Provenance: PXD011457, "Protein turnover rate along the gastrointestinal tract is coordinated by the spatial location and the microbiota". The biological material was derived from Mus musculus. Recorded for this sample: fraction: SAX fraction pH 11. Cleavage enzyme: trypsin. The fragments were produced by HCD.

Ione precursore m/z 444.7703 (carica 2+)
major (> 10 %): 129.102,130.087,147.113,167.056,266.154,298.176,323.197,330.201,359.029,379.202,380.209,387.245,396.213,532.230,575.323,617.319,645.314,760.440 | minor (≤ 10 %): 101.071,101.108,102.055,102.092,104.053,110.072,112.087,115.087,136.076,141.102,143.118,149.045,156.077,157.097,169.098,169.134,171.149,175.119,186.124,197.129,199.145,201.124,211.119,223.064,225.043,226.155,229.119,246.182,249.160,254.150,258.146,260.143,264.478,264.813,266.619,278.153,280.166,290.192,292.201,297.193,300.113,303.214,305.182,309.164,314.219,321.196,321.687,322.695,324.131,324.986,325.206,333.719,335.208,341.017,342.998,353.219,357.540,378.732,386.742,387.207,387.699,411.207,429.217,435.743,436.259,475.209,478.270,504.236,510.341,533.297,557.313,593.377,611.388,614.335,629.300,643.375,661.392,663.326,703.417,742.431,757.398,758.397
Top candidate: KGKPVTMK (very strong, 99%)
Elemental formula: C39H73N11O10S
Monoisotopic mass: 887.5263 Da
Matched intensity: 38%
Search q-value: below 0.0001
Precursor neutral mass: 887.526 Da
Residues the ladder does not order: none
Peak labels:
- y1, 147.113
- y2, 278.153
- y3, 379.202
- y4, 478.270
- y5, 575.323
- y6, 703.417
- y7, 760.440
- b2, 186.124
- b3, 314.219
- b5, 510.341
- b6, 611.388
- b7, 742.431
- y1-H2O, 129.102
- y1-NH3, 130.087
- y2-H2O, 260.143
- y5-H2O, 557.313
- b2-NH3, 169.098
- b3-NH3, 297.193
- b6-H2O, 593.377
- a1, 101.108
- precursor-NH3²⁺, 436.259
- int PVT-H2O, 280.166
- int PVT, 298.176
- int PVTM, 429.217
- immonium M, 104.053